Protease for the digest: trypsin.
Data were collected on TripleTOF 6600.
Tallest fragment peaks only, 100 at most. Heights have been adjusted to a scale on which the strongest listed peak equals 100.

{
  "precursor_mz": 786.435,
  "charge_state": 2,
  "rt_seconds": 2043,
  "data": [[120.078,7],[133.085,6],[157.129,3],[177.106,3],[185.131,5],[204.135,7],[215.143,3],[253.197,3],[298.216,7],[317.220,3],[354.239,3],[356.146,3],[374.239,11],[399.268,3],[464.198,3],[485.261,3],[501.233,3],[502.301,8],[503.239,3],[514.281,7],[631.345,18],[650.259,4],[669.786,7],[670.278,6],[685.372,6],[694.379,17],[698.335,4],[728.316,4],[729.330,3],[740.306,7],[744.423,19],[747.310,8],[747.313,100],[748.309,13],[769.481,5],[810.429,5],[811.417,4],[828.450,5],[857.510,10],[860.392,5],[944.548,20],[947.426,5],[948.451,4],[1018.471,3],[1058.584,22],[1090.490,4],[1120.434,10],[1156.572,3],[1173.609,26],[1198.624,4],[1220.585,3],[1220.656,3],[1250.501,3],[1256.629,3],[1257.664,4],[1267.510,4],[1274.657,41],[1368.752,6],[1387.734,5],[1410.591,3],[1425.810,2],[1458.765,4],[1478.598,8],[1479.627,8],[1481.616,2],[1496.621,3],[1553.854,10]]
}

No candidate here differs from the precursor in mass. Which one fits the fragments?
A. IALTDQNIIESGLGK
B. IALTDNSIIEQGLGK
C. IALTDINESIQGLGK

Choice B, IALTDNSIIEQGLGK. Match counts for b and y ions: 15 for A, 21 for B and 16 for C.

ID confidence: confident
Fragment ions:
b2 185.131
y2 204.135
b3 298.216
y3 317.220
y4 374.239
b4 399.268
y5 502.301
b5 514.281
y6 631.345
y13-H2O²⁺ 685.372
y13²⁺ 694.379
b7-NH3 698.335
y7 744.423
b8-H2O 810.429
b8-NH3 811.417
b8 828.450
y8 857.510
y9 944.548
y10 1058.584
y11-NH3 1156.572
y11 1173.609
b11 1198.624
y12-H2O 1256.629
y12 1274.657
b13 1368.752
y13 1387.734
y14 1458.765